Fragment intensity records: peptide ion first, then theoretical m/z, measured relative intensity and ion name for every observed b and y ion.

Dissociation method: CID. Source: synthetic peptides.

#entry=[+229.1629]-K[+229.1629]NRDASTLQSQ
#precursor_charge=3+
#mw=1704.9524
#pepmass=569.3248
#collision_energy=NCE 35
| m/z | 相対強度 | 帰属 |
| --- | --- | --- |
| 234.11 | 80 | y2+ |
| 362.17 | 10 | y3+ |
| 429.29 | 10 | b3++ |
| 486.80 | 230 | b4++ |
| 522.32 | 60 | b5++ |
| 587.43 | 10 | b1+ |
| 616.36 | 80 | b7++ |
| 672.90 | 310 | b8++ |
| 734.37 | 20 | y7+ |
| 736.93 | 1000 | b9++ |
| 780.45 | 380 | b10++ |

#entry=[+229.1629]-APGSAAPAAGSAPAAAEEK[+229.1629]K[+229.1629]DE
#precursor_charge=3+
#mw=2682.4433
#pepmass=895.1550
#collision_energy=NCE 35
| m/z | 相対強度 | 帰属 |
| --- | --- | --- |
| 301.21 | 160 | b1+ |
| 455.28 | 30 | b3+ |
| 489.31 | 50 | y4++ |
| 542.31 | 50 | b4+ |
| 553.83 | 70 | y5++ |
| 613.35 | 150 | b5+ |
| 620.35 | 50 | y3+ |
| 653.87 | 70 | y7++ |
| 684.39 | 480 | b6+ |
| 689.38 | 90 | y8++ |
| 724.90 | 20 | y9++ |
| 773.43 | 380 | y10++ |
| 781.44 | 40 | b7+ |
| 808.95 | 240 | y11++ |
| 852.48 | 230 | b8+ |
| 880.98 | 110 | y13++ |
| 916.49 | 90 | y14++ |
| 923.51 | 100 | b9+ |
| 952.01 | 40 | y15++ |
| 977.60 | 60 | y4+ |
| 980.54 | 40 | b10+ |
| 1000.54 | 850 | y16++ |
| 1032.56 | 70 | b19++ |
| 1036.06 | 200 | y17++ |
| 1067.57 | 70 | b11+ |
| 1071.58 | 70 | y18++ |
| 1106.65 | 110 | y5+ |
| 1115.09 | 70 | y19++ |
| 1138.61 | 170 | b12+ |
| 1143.60 | 30 | y20++ |
| 1192.13 | 1000 | y21++ |
| 1235.66 | 80 | b13+ |
| 1306.70 | 110 | b14+ |
| 1377.73 | 60 | b15+ |
| 1448.80 | 30 | y9+ |
| 1545.85 | 230 | y10+ |
| 1577.81 | 10 | b17+ |
| 1616.89 | 20 | y11+ |
| 1703.92 | 10 | y12+ |
| 1706.85 | 10 | b18+ |
| 1760.94 | 20 | y13+ |
| 1831.98 | 10 | y14+ |
| 2000.07 | 10 | y16+ |

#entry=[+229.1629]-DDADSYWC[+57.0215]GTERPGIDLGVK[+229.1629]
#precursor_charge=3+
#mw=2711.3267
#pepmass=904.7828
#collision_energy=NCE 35
| m/z | 相対強度 | 帰属 |
| --- | --- | --- |
| 345.20 | 60 | b1+ |
| 376.28 | 90 | y1+ |
| 460.22 | 170 | b2+ |
| 475.34 | 20 | y2+ |
| 514.32 | 10 | y8++ |
| 531.26 | 30 | b3+ |
| 532.37 | 70 | y3+ |
| 592.37 | 120 | y9++ |
| 645.45 | 490 | y4+ |
| 646.29 | 490 | b4+ |
| 707.42 | 10 | y11++ |
| 733.32 | 30 | b5+ |
| 735.93 | 60 | y12++ |
| 760.48 | 50 | y5+ |
| 815.94 | 60 | y13++ |
| 843.36 | 170 | b12++ |
| 873.56 | 20 | y6+ |
| 896.38 | 20 | b6+ |
| 920.39 | 10 | b14++ |
| 930.58 | 10 | y7+ |
| 976.94 | 30 | b15++ |
| 990.51 | 40 | y15++ |
| 1027.63 | 200 | y8+ |
| 1034.03 | 1000 | y16++ |
| 1082.46 | 70 | b7+ |
| 1090.99 | 30 | b17++ |
| 1091.54 | 30 | y17++ |
| 1119.50 | 60 | b18++ |
| 1127.06 | 290 | y18++ |
| 1169.04 | 80 | b19++ |
| 1183.74 | 20 | y9+ |
| 1184.58 | 50 | y19++ |
| 1242.49 | 80 | b8+ |
| 1529.61 | 30 | b11+ |

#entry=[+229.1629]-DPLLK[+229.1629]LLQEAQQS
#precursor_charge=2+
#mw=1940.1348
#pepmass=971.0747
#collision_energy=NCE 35
| m/z | 相対強度 | 帰属 |
| --- | --- | --- |
| 345.20 | 270 | b1+ |
| 442.25 | 20 | b2+ |
| 555.33 | 60 | b3+ |
| 569.88 | 100 | b6++ |
| 626.43 | 150 | b7++ |
| 668.42 | 80 | b4+ |
| 690.31 | 350 | y6+ |
| 754.98 | 620 | b9++ |
| 790.49 | 440 | b10++ |
| 798.98 | 200 | y12++ |
| 803.39 | 10 | y7+ |
| 854.52 | 1000 | b11++ |
| 916.47 | 30 | y8+ |
| 918.55 | 970 | b12++ |
| 1025.68 | 160 | b5+ |
| 1138.76 | 150 | b6+ |
| 1251.84 | 220 | b7+ |
| 1273.73 | 110 | y9+ |
| 1379.90 | 110 | b8+ |
| 1386.82 | 40 | y10+ |
| 1508.95 | 80 | b9+ |
| 1579.98 | 150 | b10+ |
| 1596.95 | 410 | y12+ |
| 1708.04 | 30 | b11+ |

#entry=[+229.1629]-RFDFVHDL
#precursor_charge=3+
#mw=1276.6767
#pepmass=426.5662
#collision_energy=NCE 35
| m/z | 相対強度 | 帰属 |
| --- | --- | --- |
| 247.13 | 161 | y2+ |
| 324.69 | 393 | b3++ |
| 373.18 | 36 | y6++ |
| 384.19 | 71 | y3+ |
| 398.22 | 125 | b4++ |
| 447.76 | 304 | b5++ |
| 516.28 | 1000 | b6++ |
| 573.80 | 446 | b7++ |
| 630.32 | 71 | y5+ |
| 648.37 | 18 | b3+ |
| 894.50 | 18 | b5+ |

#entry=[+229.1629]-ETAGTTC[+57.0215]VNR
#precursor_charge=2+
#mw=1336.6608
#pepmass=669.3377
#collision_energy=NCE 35
| m/z | 相対強度 | 帰属 |
| --- | --- | --- |
| 289.16 | 38 | y2+ |
| 359.21 | 577 | b1+ |
| 375.68 | 26 | y6++ |
| 388.23 | 64 | y3+ |
| 460.26 | 308 | b2+ |
| 531.30 | 410 | b3+ |
| 548.26 | 103 | y4+ |
| 588.32 | 256 | b4+ |
| 649.31 | 218 | y5+ |
| 689.37 | 256 | b5+ |
| 750.36 | 103 | y6+ |
| 790.41 | 269 | b6+ |
| 807.38 | 513 | y7+ |
| 878.41 | 474 | y8+ |
| 950.45 | 333 | b7+ |
| 979.46 | 1000 | y9+ |
| 1049.51 | 269 | b8+ |
| 1163.56 | 359 | b9+ |

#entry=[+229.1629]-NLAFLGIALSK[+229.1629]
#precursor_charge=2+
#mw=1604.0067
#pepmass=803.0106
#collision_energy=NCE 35
| m/z | 相対強度 | 帰属 |
| --- | --- | --- |
| 344.21 | 400 | b1+ |
| 376.28 | 270 | y1+ |
| 457.30 | 470 | b2+ |
| 463.31 | 450 | y2+ |
| 528.33 | 800 | b3+ |
| 576.39 | 400 | y3+ |
| 631.41 | 10 | y10++ |
| 647.43 | 970 | y4+ |
| 675.40 | 950 | b4+ |
| 760.51 | 450 | y5+ |
| 788.49 | 580 | b5+ |
| 817.53 | 1000 | y6+ |
| 845.51 | 580 | b6+ |
| 930.62 | 720 | y7+ |
| 958.59 | 520 | b7+ |
| 1029.63 | 400 | b8+ |
| 1077.69 | 620 | y8+ |
| 1142.71 | 230 | b9+ |
| 1148.72 | 450 | y9+ |
| 1229.75 | 110 | b10+ |
| 1261.81 | 160 | y10+ |

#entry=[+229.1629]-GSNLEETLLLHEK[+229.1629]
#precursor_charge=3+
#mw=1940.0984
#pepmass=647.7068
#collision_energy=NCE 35
| m/z | 相対強度 | 帰属 |
| --- | --- | --- |
| 287.19 | 45 | b1+ |
| 321.69 | 492 | y3++ |
| 376.28 | 1000 | y1+ |
| 378.23 | 134 | y4++ |
| 434.78 | 104 | y5++ |
| 488.27 | 119 | b3+ |
| 491.32 | 90 | y6++ |
| 505.32 | 1000 | y2+ |
| 541.84 | 134 | y7++ |
| 601.35 | 239 | b4+ |
| 606.36 | 164 | y8++ |
| 670.88 | 45 | y9++ |
| 718.90 | 269 | b11++ |
| 727.43 | 30 | y10++ |
| 730.39 | 313 | b5+ |
| 755.46 | 612 | y4+ |
| 783.42 | 507 | b12++ |
| 784.45 | 90 | y11++ |
| 827.96 | 15 | y12++ |
| 859.44 | 254 | b6+ |
| 868.55 | 209 | y5+ |
| 960.48 | 269 | b7+ |
| 981.63 | 30 | y6+ |
| 1073.57 | 284 | b8+ |
| 1082.68 | 15 | y7+ |
| 1186.65 | 194 | b9+ |
| 1299.74 | 254 | b10+ |

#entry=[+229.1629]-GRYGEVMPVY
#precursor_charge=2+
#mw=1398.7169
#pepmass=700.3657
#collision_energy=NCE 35
| m/z | 相対強度 | 帰属 |
| --- | --- | --- |
| 281.15 | 20 | y2+ |
| 378.20 | 110 | y3+ |
| 396.71 | 120 | b5++ |
| 443.29 | 10 | b2+ |
| 446.25 | 80 | b6++ |
| 509.24 | 30 | y4+ |
| 511.77 | 190 | b7++ |
| 560.29 | 650 | b8++ |
| 609.83 | 1000 | b9++ |
| 663.38 | 20 | b4+ |
| 792.42 | 60 | b5+ |
| 891.49 | 80 | b6+ |
| 1022.53 | 420 | b7+ |
| 1218.65 | 20 | b9+ |

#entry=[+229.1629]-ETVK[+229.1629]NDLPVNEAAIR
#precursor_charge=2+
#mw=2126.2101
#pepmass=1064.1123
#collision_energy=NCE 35
| m/z | 相対強度 | 帰属 |
| --- | --- | --- |
| 359.24 | 40 | y3+ |
| 430.28 | 80 | y4+ |
| 460.26 | 30 | b2+ |
| 559.32 | 40 | y5+ |
| 629.87 | 20 | b7++ |
| 673.36 | 30 | y6+ |
| 678.40 | 10 | b8++ |
| 727.93 | 20 | b9++ |
| 772.43 | 20 | y7+ |
| 784.95 | 100 | y12++ |
| 834.49 | 30 | y13++ |
| 849.48 | 60 | b11++ |
| 869.48 | 270 | y8+ |
| 885.01 | 320 | y14++ |
| 916.59 | 110 | b4+ |
| 920.51 | 140 | b13++ |
| 977.06 | 70 | b14++ |
| 982.57 | 1000 | y9+ |
| 1030.63 | 90 | b5+ |
| 1097.59 | 70 | y10+ |
| 1145.66 | 930 | b6+ |
| 1211.64 | 90 | y11+ |
| 1258.74 | 210 | b7+ |
| 1454.86 | 40 | b9+ |
| 1568.90 | 110 | y12+ |
| 1667.96 | 10 | y13+ |
| 1697.95 | 60 | b11+ |
| 1769.01 | 50 | y14+ |
| 1840.02 | 30 | b13+ |
| 1953.11 | 70 | b14+ |

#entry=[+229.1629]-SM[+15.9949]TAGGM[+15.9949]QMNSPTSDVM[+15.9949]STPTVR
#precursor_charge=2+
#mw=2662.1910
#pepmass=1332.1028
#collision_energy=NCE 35
| m/z | 相対強度 | 帰属 |
| --- | --- | --- |
| 472.29 | 400 | y4+ |
| 906.47 | 1000 | y8+ |
| 1021.50 | 200 | y9+ |
| 1270.54 | 400 | b10+ |
| 1306.63 | 400 | y12+ |
| 1393.66 | 200 | y13+ |
| 1507.71 | 200 | y14+ |
| 1757.73 | 600 | b15+ |

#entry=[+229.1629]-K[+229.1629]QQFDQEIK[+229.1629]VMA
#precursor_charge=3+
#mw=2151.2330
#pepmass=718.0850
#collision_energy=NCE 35
| m/z | 相対強度 | 帰属 |
| --- | --- | --- |
| 294.22 | 24 | b1++ |
| 358.25 | 36 | b2++ |
| 422.28 | 145 | b3++ |
| 495.81 | 60 | b4++ |
| 553.32 | 1000 | b5++ |
| 581.82 | 12 | y8++ |
| 587.43 | 72 | b1+ |
| 617.35 | 241 | b6++ |
| 655.35 | 48 | y9++ |
| 677.42 | 157 | y4+ |
| 681.87 | 494 | b7++ |
| 738.42 | 145 | b8++ |
| 790.51 | 145 | y5+ |
| 843.55 | 24 | b3+ |
| 917.05 | 72 | b9++ |
| 919.55 | 84 | y6+ |
| 966.58 | 24 | b10++ |
| 990.61 | 84 | b4+ |
| 1032.10 | 24 | b11++ |
| 1047.61 | 289 | y7+ |
| 1105.64 | 48 | b5+ |
| 1162.63 | 60 | y8+ |
| 1233.70 | 12 | b6+ |
| 1309.70 | 24 | y9+ |
| 1362.74 | 12 | b7+ |
| 1475.83 | 12 | b8+ |